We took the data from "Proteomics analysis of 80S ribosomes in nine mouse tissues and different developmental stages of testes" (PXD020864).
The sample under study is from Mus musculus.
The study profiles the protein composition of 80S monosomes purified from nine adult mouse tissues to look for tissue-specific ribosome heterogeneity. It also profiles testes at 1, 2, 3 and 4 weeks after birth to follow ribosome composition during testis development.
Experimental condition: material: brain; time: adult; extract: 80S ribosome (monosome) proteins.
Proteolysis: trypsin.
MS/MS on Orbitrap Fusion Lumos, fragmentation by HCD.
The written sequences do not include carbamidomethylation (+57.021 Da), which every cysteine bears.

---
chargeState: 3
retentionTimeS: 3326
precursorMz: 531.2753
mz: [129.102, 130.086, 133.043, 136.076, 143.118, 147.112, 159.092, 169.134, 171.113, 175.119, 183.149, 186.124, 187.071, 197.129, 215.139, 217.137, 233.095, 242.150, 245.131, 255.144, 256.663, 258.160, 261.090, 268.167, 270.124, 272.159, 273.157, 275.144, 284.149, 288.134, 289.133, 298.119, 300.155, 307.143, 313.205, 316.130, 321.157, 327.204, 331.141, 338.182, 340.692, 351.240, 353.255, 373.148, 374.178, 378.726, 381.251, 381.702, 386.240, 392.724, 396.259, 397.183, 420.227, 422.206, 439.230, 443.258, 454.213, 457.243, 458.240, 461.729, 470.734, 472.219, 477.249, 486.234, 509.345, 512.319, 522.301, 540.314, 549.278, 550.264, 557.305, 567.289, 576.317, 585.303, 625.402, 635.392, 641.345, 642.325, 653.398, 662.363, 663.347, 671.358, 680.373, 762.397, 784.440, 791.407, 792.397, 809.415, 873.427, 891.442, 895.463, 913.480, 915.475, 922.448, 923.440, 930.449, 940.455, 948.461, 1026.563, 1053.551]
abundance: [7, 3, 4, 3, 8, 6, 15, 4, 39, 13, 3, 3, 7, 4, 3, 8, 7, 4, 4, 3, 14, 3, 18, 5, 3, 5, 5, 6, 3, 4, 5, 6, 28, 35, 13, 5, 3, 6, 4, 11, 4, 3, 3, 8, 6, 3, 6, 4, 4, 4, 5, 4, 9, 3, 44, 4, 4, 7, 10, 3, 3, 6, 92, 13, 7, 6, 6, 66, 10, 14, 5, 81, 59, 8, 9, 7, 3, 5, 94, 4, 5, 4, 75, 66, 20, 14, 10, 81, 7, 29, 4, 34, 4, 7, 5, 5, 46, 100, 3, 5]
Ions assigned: -
Peptide: unknown
Observed mass: 1590.804 Da